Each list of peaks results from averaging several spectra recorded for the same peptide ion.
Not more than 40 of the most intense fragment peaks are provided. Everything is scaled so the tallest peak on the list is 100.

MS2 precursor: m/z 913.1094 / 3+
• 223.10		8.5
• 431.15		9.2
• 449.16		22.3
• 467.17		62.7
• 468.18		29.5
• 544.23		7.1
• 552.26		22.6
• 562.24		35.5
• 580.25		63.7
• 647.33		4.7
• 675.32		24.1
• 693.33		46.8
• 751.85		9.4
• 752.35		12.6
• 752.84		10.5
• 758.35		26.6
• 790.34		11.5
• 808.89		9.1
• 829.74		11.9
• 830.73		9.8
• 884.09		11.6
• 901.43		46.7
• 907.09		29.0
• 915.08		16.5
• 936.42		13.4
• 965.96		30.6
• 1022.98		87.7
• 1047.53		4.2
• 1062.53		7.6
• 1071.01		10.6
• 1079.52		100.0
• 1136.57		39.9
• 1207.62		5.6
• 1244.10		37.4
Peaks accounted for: y6 = 758.35 | y13(2+) = 751.85 | y16(2+) +SVI = 901.43 | y17(2+) +E = 965.96 | y18(2+) +N = 1022.98 | y19(2+) +I = 1079.52 | y22(2+) +SEI = 1244.10 | y22(3+) = 829.74 | y23(3+) +Y = 884.09 | b4 = 467.17 | b5 +I = 580.25 | b6 +I = 693.33 | b8 +NE = 936.42 | y19-17(2+) = 1071.01 | b4-18 = 449.16 | b5-18 = 562.24 | b6-18 = 675.32 | b7-17 = 790.34 | a2 = 223.10 | a5 = 552.26 | prec-18(3+) = 907.09 | b4 M+1 = 468.18 | y13(2+) M+1 = 752.35
Candidate sequences:
#1 SYSEIINESVIESVDSLNPFMHAR (prob. 90%)
Chemical formula: C119H185N31O41S
Monoisotopic mass: 2736.3065 Da
Bond coverage: 9 of 23
Residues whose order the peaks leave open: S3-E4, S9-I11, E12-N18, P19-R24

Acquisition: Sample species: Zea mays. Which fragmentation method? CID.